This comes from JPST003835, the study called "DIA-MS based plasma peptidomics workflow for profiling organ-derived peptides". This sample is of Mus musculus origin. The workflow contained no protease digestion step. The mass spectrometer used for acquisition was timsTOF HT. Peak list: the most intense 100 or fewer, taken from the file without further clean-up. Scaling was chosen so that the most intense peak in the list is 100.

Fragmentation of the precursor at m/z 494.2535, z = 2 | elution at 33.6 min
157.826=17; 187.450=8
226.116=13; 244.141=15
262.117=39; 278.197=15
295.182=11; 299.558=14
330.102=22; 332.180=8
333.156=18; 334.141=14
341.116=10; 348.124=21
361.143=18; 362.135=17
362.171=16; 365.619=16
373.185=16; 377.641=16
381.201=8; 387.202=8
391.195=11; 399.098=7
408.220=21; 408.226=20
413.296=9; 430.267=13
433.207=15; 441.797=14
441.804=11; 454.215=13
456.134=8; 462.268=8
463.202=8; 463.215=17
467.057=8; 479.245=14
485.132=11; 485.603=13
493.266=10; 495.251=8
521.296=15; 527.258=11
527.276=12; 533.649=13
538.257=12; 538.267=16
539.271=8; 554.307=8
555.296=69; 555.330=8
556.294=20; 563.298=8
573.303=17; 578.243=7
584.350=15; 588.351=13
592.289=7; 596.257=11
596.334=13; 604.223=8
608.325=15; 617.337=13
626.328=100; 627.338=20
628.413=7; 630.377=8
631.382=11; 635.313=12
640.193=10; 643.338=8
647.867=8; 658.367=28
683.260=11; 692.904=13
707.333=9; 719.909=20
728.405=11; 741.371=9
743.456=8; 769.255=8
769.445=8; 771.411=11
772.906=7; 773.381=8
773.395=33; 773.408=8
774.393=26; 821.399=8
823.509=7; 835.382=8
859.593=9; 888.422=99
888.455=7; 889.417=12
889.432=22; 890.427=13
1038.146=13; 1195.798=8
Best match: VDFAFNKF
Est. probability: 99%
Modifications: none
Formula: C49H66N10O12
Calculated monoisotopic mass: 986.4862 Da
Error: +6.4 ppm
Bond coverage: 5 of 7
From protein: Integrin beta-5 (Itgb5, O70309)
Species: Mus musculus
Precursor neutral mass: 986.492 Da
Order not fixed by the main ion series: N6-F8
Ions assigned: int(AFN) at 333.16, int(DFA) at 334.14, b3 at 362.17, y6^2 at 387.20, y3-NH3 at 391.20, y3 at 408.23, b4 at 433.21, y4-NH3 at 538.27, y4-NH3 iso1 at 539.27, y4 at 555.30, y4 iso1 at 556.29, y5 at 626.33, y6 at 773.40, y6 iso1 at 774.39, y7 at 888.42, y7 iso1 at 889.43, y7 iso2 at 890.43